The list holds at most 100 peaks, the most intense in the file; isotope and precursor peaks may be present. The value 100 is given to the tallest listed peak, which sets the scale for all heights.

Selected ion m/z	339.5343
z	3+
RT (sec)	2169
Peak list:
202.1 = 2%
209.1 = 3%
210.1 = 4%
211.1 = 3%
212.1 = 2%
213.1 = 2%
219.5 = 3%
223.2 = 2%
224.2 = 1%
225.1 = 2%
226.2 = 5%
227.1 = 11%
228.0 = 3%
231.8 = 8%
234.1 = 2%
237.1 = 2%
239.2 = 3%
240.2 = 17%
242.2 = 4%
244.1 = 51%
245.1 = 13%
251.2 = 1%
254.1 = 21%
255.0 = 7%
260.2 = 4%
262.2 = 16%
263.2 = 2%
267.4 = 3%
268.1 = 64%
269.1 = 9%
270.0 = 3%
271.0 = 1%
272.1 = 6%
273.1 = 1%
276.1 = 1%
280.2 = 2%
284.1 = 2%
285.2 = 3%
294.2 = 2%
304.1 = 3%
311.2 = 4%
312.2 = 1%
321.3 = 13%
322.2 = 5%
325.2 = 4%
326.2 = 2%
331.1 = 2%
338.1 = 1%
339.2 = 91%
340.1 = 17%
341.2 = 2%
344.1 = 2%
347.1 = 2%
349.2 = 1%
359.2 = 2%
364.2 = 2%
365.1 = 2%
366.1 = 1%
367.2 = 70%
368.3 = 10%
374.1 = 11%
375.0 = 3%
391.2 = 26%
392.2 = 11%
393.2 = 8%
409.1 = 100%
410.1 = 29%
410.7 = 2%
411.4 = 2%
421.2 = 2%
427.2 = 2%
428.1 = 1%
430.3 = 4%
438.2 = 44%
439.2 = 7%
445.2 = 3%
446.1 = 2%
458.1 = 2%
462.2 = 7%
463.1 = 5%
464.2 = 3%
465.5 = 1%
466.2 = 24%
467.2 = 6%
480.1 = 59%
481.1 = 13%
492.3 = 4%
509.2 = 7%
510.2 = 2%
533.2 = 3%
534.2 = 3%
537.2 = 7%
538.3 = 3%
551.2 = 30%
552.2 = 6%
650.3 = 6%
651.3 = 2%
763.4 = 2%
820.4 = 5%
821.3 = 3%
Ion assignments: 244.1 y2-H2O+ | 254.1 b3+ | 262.2 y2+ | 367.2 b4+ | 368.3 b4+ M+1 | 391.2 y3-H2O+ | 409.1 y3+ | 410.1 y3+ M+1 | 410.7 y8++ | 462.2 y4-H2O+ | 466.2 b5+ | 467.2 b5+ M+1 | 480.1 y4+ | 481.1 y4+ M+1 | 537.2 b6+ | 538.3 b6+ M+1 | 551.2 y5+ | 552.2 y5+ M+1 | 650.3 y6+ | 651.3 y6+ M+1 | 763.4 y7+ | 820.4 y8+ | 821.3 y8+ M+1
Best candidate: VPGLVAAFSR
ID confidence: near certain
Alternative assignments: none
Modified residues: none
Chemical formula: C47H77N13O12
Error: -0.4 ppm
Explained intensity: 50%
Cleavages seen: 7 of 9
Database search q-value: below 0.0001
Taxon: Bacillus subtilis
Precursor neutral mass: 1015.581 Da
Stretches of unproven order: V1-P2, S9-R10

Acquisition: organism=Bacillus subtilis subsp. subtilis NCIB 3610 = ATCC 6051 = DSM 10. Sample details: strain: NCIB 3610; material: pellicle biofilm cells; time: 28 h. Protease: trypsin. Ions fragmented via HCD. Fragments were measured at unit resolution, so match them within 0.5 m/z.